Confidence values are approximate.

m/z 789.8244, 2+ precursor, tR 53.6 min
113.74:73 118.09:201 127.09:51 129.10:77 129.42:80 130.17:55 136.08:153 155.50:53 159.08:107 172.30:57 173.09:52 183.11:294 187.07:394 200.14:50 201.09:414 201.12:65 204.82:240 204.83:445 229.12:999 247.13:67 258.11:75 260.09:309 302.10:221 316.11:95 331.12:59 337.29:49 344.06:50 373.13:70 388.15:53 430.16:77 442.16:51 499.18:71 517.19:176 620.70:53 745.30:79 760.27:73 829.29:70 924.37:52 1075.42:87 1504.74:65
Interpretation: SGDAGEGDASLDADAEV 0.99
Chemical formula: C61H95N17O32 | Error: +0.9 ppm | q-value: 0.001 | Precursor neutral mass: 1577.634 Da | Stretches of unproven order: S1-D3, G7-A9, S10-D12, A13-A15
Labelled peaks:
118.09  y1
229.12  y2-18
247.13  y2
258.11  internal AGE
260.09  b3
302.10  internal EGD
316.11  internal DAE
331.12  b4
373.13  internal DAGE
388.15  b5
499.18  b6-18
517.19  b6
760.27  b9
829.29  b10-18
1075.42  b12

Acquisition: Protease: trypsin. The peptides were measured on Q Exactive.